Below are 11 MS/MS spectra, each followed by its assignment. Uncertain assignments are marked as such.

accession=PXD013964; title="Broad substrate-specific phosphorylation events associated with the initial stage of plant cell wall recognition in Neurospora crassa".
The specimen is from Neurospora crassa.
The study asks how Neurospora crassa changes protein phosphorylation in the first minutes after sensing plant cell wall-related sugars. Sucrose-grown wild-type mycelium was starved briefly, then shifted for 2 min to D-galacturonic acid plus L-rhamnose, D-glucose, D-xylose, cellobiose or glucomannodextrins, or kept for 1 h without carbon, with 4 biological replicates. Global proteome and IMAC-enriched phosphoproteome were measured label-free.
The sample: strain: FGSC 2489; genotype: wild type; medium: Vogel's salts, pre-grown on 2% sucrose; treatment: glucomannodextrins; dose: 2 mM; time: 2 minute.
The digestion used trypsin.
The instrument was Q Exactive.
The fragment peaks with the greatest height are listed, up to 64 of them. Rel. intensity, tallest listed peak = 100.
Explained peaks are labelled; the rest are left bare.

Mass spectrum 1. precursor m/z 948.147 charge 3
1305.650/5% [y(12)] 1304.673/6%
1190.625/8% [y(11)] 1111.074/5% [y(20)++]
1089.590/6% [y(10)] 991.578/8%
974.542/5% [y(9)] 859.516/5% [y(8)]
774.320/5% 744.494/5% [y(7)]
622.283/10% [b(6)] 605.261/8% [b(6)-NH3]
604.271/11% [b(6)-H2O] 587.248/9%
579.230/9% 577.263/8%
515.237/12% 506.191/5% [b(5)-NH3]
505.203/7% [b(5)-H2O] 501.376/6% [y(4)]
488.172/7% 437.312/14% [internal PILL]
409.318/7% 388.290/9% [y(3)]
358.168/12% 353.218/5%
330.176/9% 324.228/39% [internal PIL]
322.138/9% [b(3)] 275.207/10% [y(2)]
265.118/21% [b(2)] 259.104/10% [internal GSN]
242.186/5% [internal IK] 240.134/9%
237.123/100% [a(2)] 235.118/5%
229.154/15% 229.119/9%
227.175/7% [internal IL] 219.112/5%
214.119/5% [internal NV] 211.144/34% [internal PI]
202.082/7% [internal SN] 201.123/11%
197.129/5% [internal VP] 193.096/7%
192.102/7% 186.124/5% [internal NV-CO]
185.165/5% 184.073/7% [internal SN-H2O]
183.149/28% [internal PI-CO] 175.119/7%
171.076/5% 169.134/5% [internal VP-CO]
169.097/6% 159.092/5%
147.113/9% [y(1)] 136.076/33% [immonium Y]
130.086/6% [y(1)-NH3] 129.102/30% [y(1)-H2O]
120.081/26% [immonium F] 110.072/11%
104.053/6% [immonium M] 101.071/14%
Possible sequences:
* TYGSNVPILLMNSFN(deam)TDDDTAAIIKK | possible, 50%
* TYGSNVPILLMN(deam)SFNTDDDTAAIIKK | unlikely, 35%
* TYGSNVPILLMNSFNTDDDTAAIIKK selected as M+1 | unlikely, 5%
Measured neutral mass: 2841.419 Da

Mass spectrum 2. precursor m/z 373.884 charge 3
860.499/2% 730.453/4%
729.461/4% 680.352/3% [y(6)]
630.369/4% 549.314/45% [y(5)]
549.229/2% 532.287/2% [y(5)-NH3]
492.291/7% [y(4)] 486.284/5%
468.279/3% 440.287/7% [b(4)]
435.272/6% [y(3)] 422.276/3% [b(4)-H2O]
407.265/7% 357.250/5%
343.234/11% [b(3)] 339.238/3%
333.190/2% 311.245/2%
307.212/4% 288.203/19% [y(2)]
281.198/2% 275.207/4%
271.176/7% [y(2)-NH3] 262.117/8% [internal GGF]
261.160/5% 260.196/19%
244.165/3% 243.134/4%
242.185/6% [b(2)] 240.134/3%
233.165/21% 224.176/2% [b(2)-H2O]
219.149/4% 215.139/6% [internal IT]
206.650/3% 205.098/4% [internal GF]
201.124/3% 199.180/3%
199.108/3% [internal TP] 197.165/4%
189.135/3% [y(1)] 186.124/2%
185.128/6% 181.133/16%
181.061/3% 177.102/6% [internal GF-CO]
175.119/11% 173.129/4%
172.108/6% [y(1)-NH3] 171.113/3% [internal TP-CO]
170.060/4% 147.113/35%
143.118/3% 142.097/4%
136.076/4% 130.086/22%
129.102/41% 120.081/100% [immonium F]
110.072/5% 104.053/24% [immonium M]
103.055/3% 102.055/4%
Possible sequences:
* KITPMGGFVR(me) | probable, 90%
Measured neutral mass: 1118.630 Da

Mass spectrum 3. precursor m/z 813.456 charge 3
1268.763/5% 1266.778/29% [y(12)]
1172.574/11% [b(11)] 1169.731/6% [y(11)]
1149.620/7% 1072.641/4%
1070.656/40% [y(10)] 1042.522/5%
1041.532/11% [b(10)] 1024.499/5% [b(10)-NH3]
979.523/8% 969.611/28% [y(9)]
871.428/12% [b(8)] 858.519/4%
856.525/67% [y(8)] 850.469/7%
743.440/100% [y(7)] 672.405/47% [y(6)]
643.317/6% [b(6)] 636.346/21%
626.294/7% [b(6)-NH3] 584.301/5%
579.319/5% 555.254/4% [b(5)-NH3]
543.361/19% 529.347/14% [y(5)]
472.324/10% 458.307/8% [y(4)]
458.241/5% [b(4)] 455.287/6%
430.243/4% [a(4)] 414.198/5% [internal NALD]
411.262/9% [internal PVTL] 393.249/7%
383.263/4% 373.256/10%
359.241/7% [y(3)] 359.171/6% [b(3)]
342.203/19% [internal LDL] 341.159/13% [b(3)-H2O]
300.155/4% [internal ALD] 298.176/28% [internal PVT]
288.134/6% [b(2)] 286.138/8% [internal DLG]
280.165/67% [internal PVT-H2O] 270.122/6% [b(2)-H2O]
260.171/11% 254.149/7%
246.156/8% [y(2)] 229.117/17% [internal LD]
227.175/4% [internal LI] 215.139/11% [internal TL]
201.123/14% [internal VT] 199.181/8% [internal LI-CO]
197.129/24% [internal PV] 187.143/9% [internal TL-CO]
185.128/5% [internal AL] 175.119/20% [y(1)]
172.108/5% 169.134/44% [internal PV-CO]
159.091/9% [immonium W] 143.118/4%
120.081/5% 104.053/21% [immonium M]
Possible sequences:
* WTAVNALDLGMPVTLIAE(me)AVLAR | likely, 80%
Measured neutral mass: 2437.346 Da

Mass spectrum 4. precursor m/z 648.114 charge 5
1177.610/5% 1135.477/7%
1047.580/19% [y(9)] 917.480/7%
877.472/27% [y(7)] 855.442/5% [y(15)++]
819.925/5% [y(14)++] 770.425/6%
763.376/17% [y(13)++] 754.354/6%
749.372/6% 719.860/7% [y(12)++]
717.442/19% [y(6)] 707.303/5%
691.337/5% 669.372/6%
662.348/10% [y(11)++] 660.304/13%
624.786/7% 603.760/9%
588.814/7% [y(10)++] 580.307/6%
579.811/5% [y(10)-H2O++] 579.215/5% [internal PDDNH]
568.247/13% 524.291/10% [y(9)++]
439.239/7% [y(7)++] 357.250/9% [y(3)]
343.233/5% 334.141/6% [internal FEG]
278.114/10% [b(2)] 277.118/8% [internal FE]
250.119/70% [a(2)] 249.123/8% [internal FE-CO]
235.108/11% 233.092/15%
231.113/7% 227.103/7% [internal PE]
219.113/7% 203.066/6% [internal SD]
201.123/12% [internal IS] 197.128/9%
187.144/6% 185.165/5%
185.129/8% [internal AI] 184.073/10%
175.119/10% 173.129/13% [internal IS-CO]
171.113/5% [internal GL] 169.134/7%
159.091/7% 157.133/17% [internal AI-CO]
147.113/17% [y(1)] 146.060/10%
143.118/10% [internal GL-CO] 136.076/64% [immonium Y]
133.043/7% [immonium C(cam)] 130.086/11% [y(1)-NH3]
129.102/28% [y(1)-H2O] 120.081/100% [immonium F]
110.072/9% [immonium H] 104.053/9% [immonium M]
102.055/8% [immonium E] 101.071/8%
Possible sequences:
* NYPDDNHKPEMAIAISDFEGLC(cam)GFRPLK selected as M+2 | likely, 65%
* NYPDDN(deam)HKPEMAIAISDFEGLC(cam)GFRPLK selected as M+1 | unlikely, 20%
A deamidated peptide is hard to tell from a heavier isotope of the unmodified one.
Measured neutral mass: 3235.534 Da (M+2 peak)

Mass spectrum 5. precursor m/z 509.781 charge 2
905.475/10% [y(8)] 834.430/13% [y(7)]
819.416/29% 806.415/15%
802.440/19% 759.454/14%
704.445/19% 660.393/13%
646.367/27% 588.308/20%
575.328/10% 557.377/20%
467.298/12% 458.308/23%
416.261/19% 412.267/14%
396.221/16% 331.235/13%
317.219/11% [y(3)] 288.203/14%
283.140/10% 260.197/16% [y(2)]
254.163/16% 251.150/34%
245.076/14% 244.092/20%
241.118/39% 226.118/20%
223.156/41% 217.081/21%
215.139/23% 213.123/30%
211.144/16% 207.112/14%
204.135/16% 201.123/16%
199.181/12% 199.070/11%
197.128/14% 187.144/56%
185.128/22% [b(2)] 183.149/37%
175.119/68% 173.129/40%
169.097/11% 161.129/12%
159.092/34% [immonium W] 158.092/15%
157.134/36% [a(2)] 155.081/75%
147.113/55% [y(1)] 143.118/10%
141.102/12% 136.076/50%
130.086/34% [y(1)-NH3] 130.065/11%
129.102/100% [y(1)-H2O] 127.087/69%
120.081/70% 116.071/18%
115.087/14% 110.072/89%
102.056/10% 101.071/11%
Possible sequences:
* IASTWE(me)GIK | likely, 70%
Measured neutral mass: 1017.547 Da

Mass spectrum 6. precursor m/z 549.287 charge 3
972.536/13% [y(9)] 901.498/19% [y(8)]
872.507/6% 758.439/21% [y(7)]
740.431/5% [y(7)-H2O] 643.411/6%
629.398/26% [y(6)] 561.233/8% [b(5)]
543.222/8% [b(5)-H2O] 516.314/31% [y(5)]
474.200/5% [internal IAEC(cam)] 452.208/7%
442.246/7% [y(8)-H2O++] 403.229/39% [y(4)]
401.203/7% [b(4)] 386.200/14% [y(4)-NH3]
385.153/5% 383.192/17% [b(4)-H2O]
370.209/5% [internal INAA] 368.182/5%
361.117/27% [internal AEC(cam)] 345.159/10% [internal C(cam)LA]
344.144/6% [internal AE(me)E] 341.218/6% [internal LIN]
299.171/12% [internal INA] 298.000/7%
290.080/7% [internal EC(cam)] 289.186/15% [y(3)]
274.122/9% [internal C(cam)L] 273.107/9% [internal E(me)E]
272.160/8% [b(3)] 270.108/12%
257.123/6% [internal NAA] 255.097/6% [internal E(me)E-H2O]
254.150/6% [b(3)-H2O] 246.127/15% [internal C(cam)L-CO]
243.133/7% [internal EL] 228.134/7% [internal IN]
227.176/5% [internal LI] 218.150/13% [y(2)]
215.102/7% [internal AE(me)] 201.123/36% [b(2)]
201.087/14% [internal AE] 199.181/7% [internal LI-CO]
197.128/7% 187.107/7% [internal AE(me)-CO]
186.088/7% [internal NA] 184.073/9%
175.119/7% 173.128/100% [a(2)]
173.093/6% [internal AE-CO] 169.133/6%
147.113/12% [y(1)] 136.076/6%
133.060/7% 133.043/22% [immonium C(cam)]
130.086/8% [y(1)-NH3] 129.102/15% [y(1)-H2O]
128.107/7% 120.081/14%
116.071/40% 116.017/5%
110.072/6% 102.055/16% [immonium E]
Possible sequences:
* SIAEC(cam)LAE(me)ELINAAK | probable, 90%
Measured neutral mass: 1644.839 Da

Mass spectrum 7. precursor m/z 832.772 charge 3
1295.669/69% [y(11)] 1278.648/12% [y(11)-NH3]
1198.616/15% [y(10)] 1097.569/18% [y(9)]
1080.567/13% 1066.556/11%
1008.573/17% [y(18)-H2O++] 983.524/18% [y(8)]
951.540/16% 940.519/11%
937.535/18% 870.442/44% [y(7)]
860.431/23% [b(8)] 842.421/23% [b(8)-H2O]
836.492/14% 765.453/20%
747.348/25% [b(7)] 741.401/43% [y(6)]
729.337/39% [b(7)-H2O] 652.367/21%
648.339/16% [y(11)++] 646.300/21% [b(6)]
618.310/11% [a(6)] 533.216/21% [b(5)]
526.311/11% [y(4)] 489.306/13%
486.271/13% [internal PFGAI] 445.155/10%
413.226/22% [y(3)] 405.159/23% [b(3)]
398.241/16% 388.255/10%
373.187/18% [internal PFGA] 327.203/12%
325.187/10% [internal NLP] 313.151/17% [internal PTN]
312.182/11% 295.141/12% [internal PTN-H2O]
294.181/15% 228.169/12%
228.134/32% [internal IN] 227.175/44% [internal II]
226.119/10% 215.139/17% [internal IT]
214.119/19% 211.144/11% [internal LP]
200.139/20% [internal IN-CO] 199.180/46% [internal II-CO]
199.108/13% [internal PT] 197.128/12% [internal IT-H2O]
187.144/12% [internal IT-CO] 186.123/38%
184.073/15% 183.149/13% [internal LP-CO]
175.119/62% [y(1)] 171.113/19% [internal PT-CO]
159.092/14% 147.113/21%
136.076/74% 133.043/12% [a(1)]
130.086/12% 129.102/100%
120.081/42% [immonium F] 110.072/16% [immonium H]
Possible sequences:
* C(cam)PFGAITIINLPTNLESQITHR selected as M+1 | probable, 85%
* C(cam)PFGAITIIN(deam)LPTNLESQITHR | unlikely, 15%
A deamidated peptide is hard to tell from a heavier isotope of the unmodified one.
Measured neutral mass: 2495.294 Da (M+1 peak)

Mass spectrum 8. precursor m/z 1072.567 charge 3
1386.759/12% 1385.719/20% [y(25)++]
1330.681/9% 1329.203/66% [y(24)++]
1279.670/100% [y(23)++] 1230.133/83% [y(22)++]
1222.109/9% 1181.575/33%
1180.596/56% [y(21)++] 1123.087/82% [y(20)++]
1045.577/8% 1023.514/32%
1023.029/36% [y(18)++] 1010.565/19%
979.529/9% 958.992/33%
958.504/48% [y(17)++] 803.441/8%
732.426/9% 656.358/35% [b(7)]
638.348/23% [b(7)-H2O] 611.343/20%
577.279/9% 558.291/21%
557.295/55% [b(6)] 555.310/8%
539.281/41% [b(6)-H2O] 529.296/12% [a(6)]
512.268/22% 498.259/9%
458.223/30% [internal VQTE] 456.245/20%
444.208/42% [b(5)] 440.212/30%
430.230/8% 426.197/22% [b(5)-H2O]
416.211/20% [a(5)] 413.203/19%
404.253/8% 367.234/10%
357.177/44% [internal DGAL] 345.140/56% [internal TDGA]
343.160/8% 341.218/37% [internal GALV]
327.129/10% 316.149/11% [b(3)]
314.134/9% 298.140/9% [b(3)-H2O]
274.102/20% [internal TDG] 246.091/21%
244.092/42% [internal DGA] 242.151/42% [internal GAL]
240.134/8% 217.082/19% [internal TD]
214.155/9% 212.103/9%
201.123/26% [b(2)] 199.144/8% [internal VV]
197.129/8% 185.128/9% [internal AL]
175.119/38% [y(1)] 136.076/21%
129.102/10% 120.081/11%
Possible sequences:
* VTDGALVVVDTVEGVC(cam)VQTETVLRQALGER selected as M+2 | probable, 90%
Measured neutral mass: 3214.679 Da (M+2 peak)

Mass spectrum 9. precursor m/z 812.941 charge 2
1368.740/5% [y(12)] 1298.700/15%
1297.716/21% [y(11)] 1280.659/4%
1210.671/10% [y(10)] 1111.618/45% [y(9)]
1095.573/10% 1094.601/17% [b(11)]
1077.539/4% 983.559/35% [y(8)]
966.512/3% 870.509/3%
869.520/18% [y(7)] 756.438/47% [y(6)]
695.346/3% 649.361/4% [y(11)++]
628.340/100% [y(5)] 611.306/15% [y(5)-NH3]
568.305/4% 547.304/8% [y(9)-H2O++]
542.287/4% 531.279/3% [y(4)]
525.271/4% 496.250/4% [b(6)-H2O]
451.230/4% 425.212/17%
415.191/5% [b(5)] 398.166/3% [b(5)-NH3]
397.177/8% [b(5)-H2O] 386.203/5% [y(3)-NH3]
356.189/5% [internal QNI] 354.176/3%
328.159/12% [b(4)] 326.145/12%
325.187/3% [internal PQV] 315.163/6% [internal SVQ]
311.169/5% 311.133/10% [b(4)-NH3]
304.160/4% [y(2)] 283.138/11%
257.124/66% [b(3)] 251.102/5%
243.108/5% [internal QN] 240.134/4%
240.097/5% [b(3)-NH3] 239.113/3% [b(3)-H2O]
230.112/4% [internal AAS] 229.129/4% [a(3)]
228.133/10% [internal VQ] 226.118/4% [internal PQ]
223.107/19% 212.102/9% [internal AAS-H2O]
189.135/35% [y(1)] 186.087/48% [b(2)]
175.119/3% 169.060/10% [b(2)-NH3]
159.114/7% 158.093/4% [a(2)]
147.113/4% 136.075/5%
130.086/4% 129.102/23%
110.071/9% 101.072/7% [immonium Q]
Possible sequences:
* ANAASVQNIKPQVDR(me) | possible, 50%
* ANAASVQNIKPQVD(me)R | possible, 40%
Same sequence; the site is what is uncertain.
Measured neutral mass: 1623.867 Da

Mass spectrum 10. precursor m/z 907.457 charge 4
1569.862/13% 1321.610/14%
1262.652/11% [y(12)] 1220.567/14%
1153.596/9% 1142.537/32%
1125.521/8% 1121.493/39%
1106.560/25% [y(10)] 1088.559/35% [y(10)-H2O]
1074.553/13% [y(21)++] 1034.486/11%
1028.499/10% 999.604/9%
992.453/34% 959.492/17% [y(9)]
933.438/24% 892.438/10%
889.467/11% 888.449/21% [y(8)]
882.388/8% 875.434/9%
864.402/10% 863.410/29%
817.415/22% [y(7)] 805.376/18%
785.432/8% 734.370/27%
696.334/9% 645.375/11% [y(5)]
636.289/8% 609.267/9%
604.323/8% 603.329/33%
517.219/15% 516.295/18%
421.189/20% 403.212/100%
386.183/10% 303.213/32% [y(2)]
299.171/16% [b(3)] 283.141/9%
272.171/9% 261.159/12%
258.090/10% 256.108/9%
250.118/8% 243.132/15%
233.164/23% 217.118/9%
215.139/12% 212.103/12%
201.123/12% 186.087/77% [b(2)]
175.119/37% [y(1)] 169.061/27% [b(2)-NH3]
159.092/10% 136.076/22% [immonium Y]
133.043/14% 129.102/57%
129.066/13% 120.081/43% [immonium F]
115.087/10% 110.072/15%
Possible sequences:
* GQLETDADGYVVTKPGTTLTSVEGVFAAGDVQDKR selected as M+2 | probable, 90%
Measured neutral mass: 3625.799 Da (M+2 peak)

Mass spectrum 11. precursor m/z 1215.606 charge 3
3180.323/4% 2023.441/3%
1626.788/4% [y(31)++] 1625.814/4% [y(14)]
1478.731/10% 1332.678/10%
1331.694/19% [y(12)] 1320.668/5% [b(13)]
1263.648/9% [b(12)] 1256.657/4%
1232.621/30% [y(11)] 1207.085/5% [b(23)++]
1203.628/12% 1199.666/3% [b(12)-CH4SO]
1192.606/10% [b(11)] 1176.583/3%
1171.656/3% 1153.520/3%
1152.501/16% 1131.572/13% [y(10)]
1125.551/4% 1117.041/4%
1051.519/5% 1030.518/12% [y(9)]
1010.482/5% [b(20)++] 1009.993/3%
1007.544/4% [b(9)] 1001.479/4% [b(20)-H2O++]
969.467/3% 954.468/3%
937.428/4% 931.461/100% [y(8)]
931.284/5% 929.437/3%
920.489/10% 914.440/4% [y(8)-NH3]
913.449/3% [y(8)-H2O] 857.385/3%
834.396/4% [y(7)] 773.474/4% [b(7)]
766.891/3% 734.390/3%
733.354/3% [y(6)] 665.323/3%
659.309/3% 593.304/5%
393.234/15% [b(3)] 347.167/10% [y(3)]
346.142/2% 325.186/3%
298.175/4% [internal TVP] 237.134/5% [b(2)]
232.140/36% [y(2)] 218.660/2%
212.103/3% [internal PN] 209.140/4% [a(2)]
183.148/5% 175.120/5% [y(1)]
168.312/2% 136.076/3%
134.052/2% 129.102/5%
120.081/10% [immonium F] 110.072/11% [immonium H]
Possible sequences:
* HVRPGLLSM(ox)ANAGPNTN(deam)GSQFFVTTVPTSWLDGR | possible, 45%
* HVRPGLLSM(ox)ANAGPN(deam)TNGSQFFVTTVPTSWLDGR | possible, 45%
* HVRPGLLSM(ox)ANAGPNTNGSQ(deam)FFVTTVPTSWLDGR | unlikely, 5%
Same sequence; the site is what is uncertain.
Measured neutral mass: 3643.796 Da